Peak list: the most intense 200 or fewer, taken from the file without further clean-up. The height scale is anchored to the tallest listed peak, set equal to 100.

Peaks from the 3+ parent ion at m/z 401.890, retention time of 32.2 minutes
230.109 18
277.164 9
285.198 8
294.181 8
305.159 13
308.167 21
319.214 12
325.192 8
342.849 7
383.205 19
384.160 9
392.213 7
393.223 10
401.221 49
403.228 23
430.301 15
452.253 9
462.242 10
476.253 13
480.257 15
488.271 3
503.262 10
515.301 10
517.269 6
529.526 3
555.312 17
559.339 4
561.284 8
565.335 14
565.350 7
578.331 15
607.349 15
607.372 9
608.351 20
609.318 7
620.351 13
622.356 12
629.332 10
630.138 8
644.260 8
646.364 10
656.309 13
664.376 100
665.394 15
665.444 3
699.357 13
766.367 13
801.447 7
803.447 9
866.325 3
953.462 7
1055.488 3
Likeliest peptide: FIAAHGLTAFR
Reliability: 90%
Monoisotopic mass: 1202.6560 Da; Intensity explained: 26%; Bond coverage: 4 of 10; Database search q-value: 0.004; Protein's organism: Caulobacter vibrioides; Neutral mass: 1202.648 Da; Residues whose order the peaks leave open: F1-A4, L7-T8, A9-R11
Ions assigned: y3 +AFR at 393.223, y5 +LT at 607.349, y6 +G at 664.376, y7 +H at 801.447, y2-NH3 at 305.159, y4-H2O at 476.253, y6-H2O at 646.364, y7-H2O++ at 392.213

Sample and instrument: Sample organism: Caulobacter vibrioides NA1000. Experimental condition: strain: NA1000; medium: PYE. For digestion, trypsin was used. Instrument = timsTOF Pro.